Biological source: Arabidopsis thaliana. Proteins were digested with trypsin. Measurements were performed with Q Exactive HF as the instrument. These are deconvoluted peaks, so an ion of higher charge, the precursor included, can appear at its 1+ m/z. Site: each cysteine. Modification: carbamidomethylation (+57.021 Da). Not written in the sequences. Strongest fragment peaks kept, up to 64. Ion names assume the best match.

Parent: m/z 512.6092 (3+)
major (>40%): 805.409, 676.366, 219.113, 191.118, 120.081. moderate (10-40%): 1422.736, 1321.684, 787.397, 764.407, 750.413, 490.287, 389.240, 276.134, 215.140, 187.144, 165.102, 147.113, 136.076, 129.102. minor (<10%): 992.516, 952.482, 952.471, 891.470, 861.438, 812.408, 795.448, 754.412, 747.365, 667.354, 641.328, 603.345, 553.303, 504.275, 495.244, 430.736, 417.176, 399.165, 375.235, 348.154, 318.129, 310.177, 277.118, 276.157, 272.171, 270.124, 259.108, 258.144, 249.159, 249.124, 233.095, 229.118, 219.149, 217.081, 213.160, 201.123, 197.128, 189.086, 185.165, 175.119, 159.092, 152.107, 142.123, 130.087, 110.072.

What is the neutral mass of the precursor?
In daltons, 1534.806, from (m/z − 1.00728) × 3.

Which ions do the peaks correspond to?
147.113: y1 | 310.177: y2 | 641.328: y5 | 754.412: y6 | 891.470: y7 | 992.516: y8 | 553.303: y9²⁺ | 1321.684: y11 | 1422.736: y12 | 215.140: b2 | 129.102: y1-H2O | 130.087: y1-NH3 | 197.128: b2-H2O | 764.407: b7-H2O | 187.144: a2 | 318.129: TSE internal | 110.072: H immonium | 136.076: Y immonium

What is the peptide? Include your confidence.
LTSELTHLSIMYK (almost certain)

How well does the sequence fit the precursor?
m/z calculated: 512.6094. Resulting error: -0.5 ppm.